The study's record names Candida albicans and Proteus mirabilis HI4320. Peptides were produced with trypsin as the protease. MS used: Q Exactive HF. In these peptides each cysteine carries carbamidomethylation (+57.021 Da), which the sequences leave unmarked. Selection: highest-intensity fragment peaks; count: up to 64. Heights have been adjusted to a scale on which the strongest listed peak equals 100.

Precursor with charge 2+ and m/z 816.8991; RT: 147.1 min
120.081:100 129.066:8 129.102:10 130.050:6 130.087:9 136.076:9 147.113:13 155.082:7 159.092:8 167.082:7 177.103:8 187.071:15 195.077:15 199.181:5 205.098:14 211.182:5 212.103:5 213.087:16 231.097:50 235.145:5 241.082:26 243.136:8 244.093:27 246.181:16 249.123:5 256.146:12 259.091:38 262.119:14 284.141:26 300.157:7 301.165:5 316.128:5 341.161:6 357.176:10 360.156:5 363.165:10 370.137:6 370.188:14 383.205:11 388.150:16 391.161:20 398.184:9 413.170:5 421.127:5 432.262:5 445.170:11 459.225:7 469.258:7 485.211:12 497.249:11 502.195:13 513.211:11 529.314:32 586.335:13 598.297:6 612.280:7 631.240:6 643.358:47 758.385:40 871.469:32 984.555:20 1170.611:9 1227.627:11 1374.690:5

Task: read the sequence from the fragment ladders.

The precursor at m/z 816.8991 with charge 2+ has a neutral mass of 1631.784 Da.

Starting from water plus a proton (19.018), the y series reads from the C-terminus:
y1 147.113: +128.095 = K
y2 246.181: +99.068 = V
y3 432.262: +186.081 = W
y4 529.314: +97.052 = P
y5 586.335: +57.021 = G
y6 643.358: +57.023 = G
y7 758.385: +115.027 = D
y8 871.469: +113.084 = L/I
y9 984.555: +113.086 = L/I
y11 1170.611: +186.056 = a gap, perhaps A + D, or E + G
y12 1227.627: +57.016 = G
y13 1374.690: +147.063 = F
Final y -> MH+: 258.10 = a mass that would fit E + E

That gives [258.10]FG[186.056]LLDGGPWVK; these steps do not settle the rest. Leu and Ile weigh the same, so both are written L.

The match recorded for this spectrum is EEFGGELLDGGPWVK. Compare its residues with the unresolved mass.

258.10: EE, 258.085 by calculation
186.056: GE, 186.064 by calculation
Its calculated mass is 1631.783 Da, and the precursor gives 1631.784.

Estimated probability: 0.99
Matched peaks: 120.081 -> imm. F | 129.102 -> y1-H2O | 130.087 -> y1-NH3 | 147.113 -> y1 | 155.082 -> internal GP | 159.092 -> imm. W | 177.103 -> internal FG-CO | 187.071 -> internal GE | 205.098 -> internal FG | 212.103 -> internal GGP | 231.097 -> a2 | 241.082 -> b2-H2O | 243.136 -> internal EL | 244.093 -> internal GGE | 246.181 -> y2 | 256.146 -> internal PW-CO | 259.091 -> b2 | 262.119 -> internal FGG | 284.141 -> internal PW | 300.157 -> internal GEL | 341.161 -> internal GPW | 357.176 -> internal GGEL | 383.205 -> internal PWV | 388.150 -> b3-H2O | 391.161 -> internal EFGG | 398.184 -> internal GGPW | 432.262 -> y3 | 445.170 -> b4-H2O | 502.195 -> b5-H2O | 529.314 -> y4 | 586.335 -> y5 | 631.240 -> b6-H2O | 643.358 -> y6 | 758.385 -> y7 | 871.469 -> y8 | 984.555 -> y9 | 1170.611 -> y11 | 1227.627 -> y12 | 1374.690 -> y13